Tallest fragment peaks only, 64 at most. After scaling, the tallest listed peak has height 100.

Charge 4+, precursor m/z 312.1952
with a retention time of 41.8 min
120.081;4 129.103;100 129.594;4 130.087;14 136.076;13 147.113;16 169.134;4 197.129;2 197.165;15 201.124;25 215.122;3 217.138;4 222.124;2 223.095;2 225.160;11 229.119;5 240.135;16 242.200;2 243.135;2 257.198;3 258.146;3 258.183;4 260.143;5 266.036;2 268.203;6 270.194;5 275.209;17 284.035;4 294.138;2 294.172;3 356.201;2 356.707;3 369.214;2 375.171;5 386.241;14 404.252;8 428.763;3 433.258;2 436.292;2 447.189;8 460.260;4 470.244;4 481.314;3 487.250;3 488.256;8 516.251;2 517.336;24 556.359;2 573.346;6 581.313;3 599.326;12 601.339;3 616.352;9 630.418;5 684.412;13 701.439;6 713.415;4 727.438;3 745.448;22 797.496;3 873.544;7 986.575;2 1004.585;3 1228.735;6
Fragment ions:
y1-18 129.103
y4 517.336
y6 745.448
y2 275.209
y1 147.113
y1-17 130.087
y3-18 386.241
b5-17 599.326
b2-17 225.160
b5 616.352
internal IMKD 488.256
y3 404.252
y7 873.544
internal MKD 375.171
y5 630.418
y2-17^2 129.594
y2-17 258.183
y8 1004.585
y6-18 727.438
y2-18 257.198
b6-17^2 356.707
y7-17^2 428.763
y8-18 986.575
b3-17 356.201
Interpretation: KIMKDILEKK
Confidence in the match: confident
Formula: C56H104N14O15S
Calculated mass: 1244.7526 Da
Mass error: -0.7 ppm
From protein: Heat shock protein HSP 90-alpha (HSP90AA1, P07900)
Position in protein: 573-582

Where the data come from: The sample was sourced from Homo sapiens. Experimental condition: material: lung tumor tissue; clinical group: non-small cell lung carcinoma; extract: MHC class I immunoprecipitation (W6/32), eluted peptides. A protease was not used on the sample before the peptides were measured. For these measurements the instrument was orbitrap.